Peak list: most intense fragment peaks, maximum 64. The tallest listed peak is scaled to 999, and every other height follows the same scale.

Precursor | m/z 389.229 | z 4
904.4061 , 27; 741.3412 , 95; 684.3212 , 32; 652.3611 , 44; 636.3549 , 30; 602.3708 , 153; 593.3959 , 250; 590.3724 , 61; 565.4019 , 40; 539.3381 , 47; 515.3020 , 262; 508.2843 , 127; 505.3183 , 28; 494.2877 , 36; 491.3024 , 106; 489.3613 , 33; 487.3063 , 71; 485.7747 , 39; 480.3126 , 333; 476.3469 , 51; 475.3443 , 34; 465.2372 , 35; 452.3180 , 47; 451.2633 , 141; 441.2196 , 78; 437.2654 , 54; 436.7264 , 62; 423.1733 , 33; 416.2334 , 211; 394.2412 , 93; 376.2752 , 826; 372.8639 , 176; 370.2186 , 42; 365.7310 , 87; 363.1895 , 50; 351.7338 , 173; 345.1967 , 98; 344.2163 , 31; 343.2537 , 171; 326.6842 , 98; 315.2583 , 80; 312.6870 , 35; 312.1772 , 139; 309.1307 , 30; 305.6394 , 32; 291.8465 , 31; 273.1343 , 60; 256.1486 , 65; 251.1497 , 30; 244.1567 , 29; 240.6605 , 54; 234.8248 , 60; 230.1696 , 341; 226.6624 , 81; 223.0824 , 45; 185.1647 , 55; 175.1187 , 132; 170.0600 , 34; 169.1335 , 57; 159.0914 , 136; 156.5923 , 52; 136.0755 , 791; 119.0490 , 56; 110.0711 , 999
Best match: (tmt)-IHLHGNNYK(tmt)
Conf.: 99%
Modified residues: a TMT 6/10/11-plex tag on the N-terminus and a TMT 6/10/11-plex tag on K9
Elemental formula: C65[13C]8H114N18[15N]2O17
Backbone bonds with an ion: 8 of 8
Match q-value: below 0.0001
Protein match: Alpha-tocopherol transfer protein (Ttpa, Q8BWP5)
Position in protein: 222-230
Protein's organism: Mus musculus
Measured neutral mass: 1552.887 Da
Matched peaks:
- 110.0711: imm. H
- 136.0755: imm. Y
- 230.1696: intact tag
- 240.6605: b2++
- 244.1567: b4+++
- 251.1497: internal-HL
- 309.1307: internal-HGN
- 315.2583: a1
- 343.2537: b1
- 365.7310: b4++
- 376.2752: y1
- 394.2412: b5++
- 423.1733: internal-HGNN
- 451.2633: b6++
- 452.3180: a2
- 480.3126: b2
- 508.2843: b7++
- 539.3381: y2
- 565.4019: a3
- 593.3959: b3
- 636.3549: y3-NH3
Likely co-fragmented peptide: (tmt)-DAVHYGGWEHR, charge 4, m/z 389.70; its peaks: y1 175.1187, y2 312.1772, b2 416.2334, y3 441.2196, b3 515.3020, b4 652.3611, y5 684.3212, y6 741.3412, y7 904.4061

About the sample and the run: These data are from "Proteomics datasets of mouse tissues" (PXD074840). The sample comes from Mus musculus. Sample conditions: strain: C57BL/6N; sex: male and female mixed in TMT set. Proteins were digested with trypsin. The instrument was Orbitrap Exploris 240, and the fragmentation method was HCD.